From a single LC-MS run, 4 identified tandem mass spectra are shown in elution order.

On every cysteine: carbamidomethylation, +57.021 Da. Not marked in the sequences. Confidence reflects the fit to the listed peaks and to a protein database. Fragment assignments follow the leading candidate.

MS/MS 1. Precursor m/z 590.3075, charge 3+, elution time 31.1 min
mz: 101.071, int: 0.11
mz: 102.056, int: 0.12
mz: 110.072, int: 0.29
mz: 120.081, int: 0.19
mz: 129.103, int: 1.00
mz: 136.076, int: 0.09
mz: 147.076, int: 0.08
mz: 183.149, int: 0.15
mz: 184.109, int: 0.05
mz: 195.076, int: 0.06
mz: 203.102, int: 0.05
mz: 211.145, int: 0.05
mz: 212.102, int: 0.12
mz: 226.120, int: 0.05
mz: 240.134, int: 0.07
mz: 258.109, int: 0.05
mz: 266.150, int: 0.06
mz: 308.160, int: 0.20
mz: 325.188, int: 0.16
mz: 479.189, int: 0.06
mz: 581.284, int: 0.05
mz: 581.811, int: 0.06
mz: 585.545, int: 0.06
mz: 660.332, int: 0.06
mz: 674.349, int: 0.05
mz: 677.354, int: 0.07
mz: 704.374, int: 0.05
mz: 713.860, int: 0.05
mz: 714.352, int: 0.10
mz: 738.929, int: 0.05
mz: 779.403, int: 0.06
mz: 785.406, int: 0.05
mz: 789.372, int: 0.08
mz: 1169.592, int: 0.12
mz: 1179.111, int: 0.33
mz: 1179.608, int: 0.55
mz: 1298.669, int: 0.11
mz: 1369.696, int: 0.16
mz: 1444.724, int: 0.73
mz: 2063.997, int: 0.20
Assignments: [(101.07, "Q immonium"), (102.06, "E immonium"), (147.08, "y2"), (184.11, "a2"), (195.08, "b2-NH3"), (212.10, "b2"), (258.11, "y3-NH3"), (308.16, "b3-NH3"), (325.19, "b3"), (660.33, "y6"), (674.35, "y12²⁺"), (713.86, "y13-H2O²⁺"), (714.35, "y13-NH3²⁺"), (779.40, "y14²⁺"), (789.37, "y7"), (1444.72, "y13")]
Peptide: NPLPSKETIEQEKQAG 90%

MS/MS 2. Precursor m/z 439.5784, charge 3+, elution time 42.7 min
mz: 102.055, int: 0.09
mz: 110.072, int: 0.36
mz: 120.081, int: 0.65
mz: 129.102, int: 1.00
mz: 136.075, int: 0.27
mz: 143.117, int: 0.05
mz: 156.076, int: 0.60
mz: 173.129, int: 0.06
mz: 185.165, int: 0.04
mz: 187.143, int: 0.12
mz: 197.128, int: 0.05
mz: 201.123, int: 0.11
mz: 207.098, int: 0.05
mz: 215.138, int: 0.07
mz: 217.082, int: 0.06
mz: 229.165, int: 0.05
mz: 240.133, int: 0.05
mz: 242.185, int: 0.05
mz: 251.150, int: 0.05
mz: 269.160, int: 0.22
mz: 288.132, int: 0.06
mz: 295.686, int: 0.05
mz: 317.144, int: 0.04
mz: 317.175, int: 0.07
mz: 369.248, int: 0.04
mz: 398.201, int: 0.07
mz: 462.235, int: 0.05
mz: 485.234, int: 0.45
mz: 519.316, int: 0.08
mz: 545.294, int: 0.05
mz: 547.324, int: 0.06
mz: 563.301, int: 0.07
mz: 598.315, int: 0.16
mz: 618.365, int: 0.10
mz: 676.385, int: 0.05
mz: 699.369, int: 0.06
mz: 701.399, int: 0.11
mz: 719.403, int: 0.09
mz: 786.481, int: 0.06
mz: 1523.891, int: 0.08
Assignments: [(102.06, "E immonium"), (110.07, "H immonium"), (120.08, "F immonium"), (156.08, "y1"), (173.13, "int LS-CO"), (187.14, "int TL-CO"), (197.13, "int TL-H2O"), (201.12, "int LS"), (215.14, "int TL"), (217.08, "int SE"), (242.19, "b2"), (251.15, "y2-H2O"), (269.16, "y2"), (398.20, "y3"), (485.23, "y4"), (547.32, "b5"), (598.32, "y5"), (618.37, "b6"), (699.37, "y6"), (701.40, "b7-H2O"), (719.40, "b7")]
Peptide: LKGTFATLSELH 98%

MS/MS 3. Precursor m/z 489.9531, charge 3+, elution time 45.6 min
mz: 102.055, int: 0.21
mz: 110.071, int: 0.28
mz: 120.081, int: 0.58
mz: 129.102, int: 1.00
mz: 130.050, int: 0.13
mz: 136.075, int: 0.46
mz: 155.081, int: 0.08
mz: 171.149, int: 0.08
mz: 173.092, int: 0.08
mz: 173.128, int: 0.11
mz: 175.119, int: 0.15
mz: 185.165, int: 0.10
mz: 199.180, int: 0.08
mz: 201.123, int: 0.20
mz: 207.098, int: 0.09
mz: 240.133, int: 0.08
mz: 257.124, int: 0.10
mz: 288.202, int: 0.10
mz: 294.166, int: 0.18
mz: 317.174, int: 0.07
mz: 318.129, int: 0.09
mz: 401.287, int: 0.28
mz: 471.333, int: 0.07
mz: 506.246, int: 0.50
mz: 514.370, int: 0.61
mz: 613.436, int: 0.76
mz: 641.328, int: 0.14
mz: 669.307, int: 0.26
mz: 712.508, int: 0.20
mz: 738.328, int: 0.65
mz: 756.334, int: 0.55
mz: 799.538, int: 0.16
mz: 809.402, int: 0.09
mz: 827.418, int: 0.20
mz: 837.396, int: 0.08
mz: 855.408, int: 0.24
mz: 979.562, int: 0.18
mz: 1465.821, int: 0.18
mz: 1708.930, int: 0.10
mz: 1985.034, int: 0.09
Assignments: [(110.07, "H immonium"), (136.08, "Y immonium"), (175.12, "y1"), (288.20, "y2"), (294.17, "b2"), (401.29, "y3"), (506.25, "b4"), (514.37, "y4"), (613.44, "y5"), (669.31, "b5"), (712.51, "y6"), (738.33, "b6-H2O"), (756.33, "b6"), (799.54, "y7"), (827.42, "a7"), (837.40, "b7-H2O"), (855.41, "b7")]
Peptide: RHPDYSVVLLLR 99%

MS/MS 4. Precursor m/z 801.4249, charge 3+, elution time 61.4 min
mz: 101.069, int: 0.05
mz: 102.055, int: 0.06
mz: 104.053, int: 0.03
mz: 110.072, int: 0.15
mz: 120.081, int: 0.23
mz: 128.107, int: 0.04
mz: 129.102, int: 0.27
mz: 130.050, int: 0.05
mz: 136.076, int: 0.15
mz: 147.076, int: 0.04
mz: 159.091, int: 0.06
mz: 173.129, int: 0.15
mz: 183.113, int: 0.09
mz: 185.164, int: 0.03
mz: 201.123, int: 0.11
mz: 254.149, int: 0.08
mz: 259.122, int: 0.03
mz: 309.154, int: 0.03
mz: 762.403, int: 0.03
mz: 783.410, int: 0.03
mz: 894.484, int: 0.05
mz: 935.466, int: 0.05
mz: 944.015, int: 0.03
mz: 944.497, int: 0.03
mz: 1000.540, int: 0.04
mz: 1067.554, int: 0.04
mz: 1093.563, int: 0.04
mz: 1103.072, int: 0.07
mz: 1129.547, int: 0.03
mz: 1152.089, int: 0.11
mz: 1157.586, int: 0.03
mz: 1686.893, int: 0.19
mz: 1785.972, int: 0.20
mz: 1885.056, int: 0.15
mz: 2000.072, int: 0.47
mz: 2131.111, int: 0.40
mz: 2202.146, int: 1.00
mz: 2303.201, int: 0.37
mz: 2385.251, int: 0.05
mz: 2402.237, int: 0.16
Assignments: [(101.07, "Q immonium"), (104.05, "M immonium"), (120.08, "F immonium"), (136.08, "Y immonium"), (173.13, "a2"), (183.11, "b2-H2O"), (201.12, "b2"), (254.15, "b3-H2O"), (1000.54, "y18²⁺"), (1686.89, "y15"), (1785.97, "y16"), (1885.06, "y17"), (2000.07, "y18"), (2131.11, "y19"), (2202.15, "y20"), (2303.20, "y21")]
Peptide: VTAMDVVYALKRQGRTLYGFGG 90%

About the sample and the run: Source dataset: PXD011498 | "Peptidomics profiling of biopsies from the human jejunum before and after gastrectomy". The sample is from Homo sapiens. Sample conditions: material: jejunum biopsy tissue; extract: peptides, guanidine HCl homogenate, acetonitrile precipitation, HLB solid phase extraction, reduced and alkylated. The workflow contained no protease digestion step. Spectra from Q Exactive.